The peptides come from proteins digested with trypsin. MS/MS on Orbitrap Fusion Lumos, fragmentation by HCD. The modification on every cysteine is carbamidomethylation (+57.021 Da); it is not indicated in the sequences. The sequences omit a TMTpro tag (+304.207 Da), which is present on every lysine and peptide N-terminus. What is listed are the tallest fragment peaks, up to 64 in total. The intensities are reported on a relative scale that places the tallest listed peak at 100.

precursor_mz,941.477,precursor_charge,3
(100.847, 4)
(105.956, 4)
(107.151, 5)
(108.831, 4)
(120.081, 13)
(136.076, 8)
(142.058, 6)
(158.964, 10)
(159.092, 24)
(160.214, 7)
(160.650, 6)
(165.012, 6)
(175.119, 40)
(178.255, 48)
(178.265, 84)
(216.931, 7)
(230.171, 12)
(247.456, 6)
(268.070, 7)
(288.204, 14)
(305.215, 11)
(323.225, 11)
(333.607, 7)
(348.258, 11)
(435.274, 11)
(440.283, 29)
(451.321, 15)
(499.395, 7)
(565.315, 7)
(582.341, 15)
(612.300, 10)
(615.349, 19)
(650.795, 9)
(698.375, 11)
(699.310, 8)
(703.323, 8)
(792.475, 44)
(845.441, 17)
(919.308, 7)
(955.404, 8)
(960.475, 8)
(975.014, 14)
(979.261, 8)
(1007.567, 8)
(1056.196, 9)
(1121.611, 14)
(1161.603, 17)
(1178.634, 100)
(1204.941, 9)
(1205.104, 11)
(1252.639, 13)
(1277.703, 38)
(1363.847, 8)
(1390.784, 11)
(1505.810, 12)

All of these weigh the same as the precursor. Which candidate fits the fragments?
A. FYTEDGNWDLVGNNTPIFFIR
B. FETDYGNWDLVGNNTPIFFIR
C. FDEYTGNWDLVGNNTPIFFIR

A, peptide FYTEDGNWDLVGNNTPIFFIR. The b and y ion matches total 14 for A, 12 for B and 12 for C.

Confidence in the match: high, 99%
Ion assignments: y10 1178.634 | y6 792.475 | y1 175.119 | y11 1277.703 | Imm-W 159.092 | b2 615.349 | y10-NH3 1161.603 | b4 845.441 | y4 582.341 | y9 1121.611 | y2 288.204 | Imm-F 120.081 | y13 1505.810 | y12 1390.784 | b3-H2O 698.375 | y3 435.274 | tag ion 305.215 | y8 1007.567 | Imm-Y 136.076 | b5 960.475 | y4-NH3 565.315